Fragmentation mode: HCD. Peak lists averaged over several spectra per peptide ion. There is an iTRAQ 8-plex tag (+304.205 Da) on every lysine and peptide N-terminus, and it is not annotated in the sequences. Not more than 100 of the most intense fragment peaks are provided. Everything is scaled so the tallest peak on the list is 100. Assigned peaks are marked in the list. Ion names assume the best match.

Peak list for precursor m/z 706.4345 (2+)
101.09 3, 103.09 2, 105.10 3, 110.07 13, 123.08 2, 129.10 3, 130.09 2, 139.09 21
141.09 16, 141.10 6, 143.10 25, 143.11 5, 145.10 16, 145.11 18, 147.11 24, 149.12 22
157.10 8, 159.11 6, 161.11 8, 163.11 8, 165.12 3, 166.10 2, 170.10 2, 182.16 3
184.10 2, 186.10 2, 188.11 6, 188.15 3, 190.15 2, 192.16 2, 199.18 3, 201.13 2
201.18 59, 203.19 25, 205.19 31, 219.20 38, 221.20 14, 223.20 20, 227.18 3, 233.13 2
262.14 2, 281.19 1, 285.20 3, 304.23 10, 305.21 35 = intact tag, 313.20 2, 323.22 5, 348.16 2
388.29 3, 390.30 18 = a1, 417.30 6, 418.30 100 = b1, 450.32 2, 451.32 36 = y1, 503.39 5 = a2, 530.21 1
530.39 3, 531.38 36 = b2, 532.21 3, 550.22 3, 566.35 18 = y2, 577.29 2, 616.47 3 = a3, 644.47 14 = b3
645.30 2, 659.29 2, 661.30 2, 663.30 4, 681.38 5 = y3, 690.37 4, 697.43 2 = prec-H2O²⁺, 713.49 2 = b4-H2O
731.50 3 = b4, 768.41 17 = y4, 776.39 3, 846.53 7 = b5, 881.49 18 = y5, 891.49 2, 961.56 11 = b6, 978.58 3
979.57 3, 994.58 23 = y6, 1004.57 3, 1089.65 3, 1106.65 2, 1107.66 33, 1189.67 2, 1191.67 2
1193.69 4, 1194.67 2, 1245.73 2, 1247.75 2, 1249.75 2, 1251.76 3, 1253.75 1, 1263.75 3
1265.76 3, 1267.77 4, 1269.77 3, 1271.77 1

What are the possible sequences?
IILSDDK, very high, 99%

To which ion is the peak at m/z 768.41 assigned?
Assignment for m/z 768.41: y4, i.e. the last 4 residues (SDDK), charge 1+.

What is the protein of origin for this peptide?
Succinate--CoA ligase [ADP-forming] subunit beta (sucC, P0A836), residues 304 to 310.